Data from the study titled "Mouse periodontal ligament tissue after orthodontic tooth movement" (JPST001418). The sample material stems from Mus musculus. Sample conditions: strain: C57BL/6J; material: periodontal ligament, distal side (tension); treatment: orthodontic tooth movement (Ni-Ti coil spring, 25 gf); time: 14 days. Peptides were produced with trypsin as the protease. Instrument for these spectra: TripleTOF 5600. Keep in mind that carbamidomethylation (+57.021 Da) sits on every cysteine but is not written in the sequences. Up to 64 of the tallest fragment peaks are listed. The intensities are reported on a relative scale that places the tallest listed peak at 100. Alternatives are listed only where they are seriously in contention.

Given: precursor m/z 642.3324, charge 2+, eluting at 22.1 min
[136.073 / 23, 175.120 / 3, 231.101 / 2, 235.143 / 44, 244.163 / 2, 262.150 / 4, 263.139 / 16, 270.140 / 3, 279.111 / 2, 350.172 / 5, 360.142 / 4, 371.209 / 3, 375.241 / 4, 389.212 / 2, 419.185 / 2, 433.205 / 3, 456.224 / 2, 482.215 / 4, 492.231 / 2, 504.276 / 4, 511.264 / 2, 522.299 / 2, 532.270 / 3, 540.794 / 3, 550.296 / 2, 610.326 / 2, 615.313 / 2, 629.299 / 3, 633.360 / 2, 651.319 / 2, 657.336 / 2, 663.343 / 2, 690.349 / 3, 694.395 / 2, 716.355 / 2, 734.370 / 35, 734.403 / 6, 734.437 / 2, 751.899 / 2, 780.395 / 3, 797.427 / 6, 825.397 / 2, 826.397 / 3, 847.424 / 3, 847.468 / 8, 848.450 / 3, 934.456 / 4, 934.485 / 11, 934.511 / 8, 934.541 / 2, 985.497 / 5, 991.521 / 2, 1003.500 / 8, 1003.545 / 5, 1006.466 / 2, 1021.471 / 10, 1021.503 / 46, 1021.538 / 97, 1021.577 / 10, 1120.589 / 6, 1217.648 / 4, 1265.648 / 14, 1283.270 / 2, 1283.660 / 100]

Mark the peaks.
136.073 = immonium Y, 175.120 = y1, 235.143 = a2, 262.150 = y2, 263.139 = b2, 350.172 = b3, 360.142 = int. TEE, 375.241 = y3, 419.185 = b4-H2O, 504.276 = y4, 511.264 = y9++, 532.270 = b5-H2O, 550.296 = b5, 615.313 = y5-H2O, 716.355 = y6-H2O, 734.370 = y6, 847.468 = y7, 934.485 = y8, 1003.500 = y9-H2O, 1021.503 = y9, 1120.589 = y10, 1283.660 = parent

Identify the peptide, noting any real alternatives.
YVSSLTEEISR, secure

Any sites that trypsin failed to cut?
None present.